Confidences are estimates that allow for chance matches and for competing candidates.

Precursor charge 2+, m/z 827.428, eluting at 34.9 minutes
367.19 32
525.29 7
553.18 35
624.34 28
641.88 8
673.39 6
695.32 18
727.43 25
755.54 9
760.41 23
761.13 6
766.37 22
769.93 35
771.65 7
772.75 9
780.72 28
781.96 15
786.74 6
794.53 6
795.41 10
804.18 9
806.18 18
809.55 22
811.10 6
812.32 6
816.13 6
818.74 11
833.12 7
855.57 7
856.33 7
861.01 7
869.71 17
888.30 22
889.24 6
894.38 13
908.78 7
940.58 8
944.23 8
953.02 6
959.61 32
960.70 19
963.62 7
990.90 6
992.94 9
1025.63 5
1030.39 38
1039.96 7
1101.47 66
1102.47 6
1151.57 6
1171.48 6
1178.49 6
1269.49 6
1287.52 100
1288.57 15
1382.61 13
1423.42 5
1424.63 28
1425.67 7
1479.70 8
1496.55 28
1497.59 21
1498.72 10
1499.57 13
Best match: (+229.16)-HWAAAQSQC(+57.02)LPR
Confidence: 99%
Molecular formula: C69[13C]4H113N22[15N]O19S; Calculated mass: 1652.8408 Da; Share of listed intensity explained: 52%; From protein: GDH/6PGL endoplasmic bifunctional protein (H6PD, O95479); Protein's organism: Homo sapiens
Fragment assignments:
367.19,b1
525.29,a2
553.18,b2
624.34,b3
673.39,y5
695.32,b4
760.41,y6
766.37,b5
888.30,y7
889.24,y7 isotope
894.38,b6
959.61,y8
960.70,y8 isotope
1030.39,y9
1101.47,y10
1102.47,y10 isotope
1269.49,b9
1287.52,y11
1288.57,y11 isotope
1382.61,b10
1479.70,b11

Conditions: The material is from Homo sapiens. The peptides come from proteins digested with trypsin. The instrument was Orbitrap Fusion, and the fragmentation method was CID. Fragment m/z values are accurate only to about 0.5.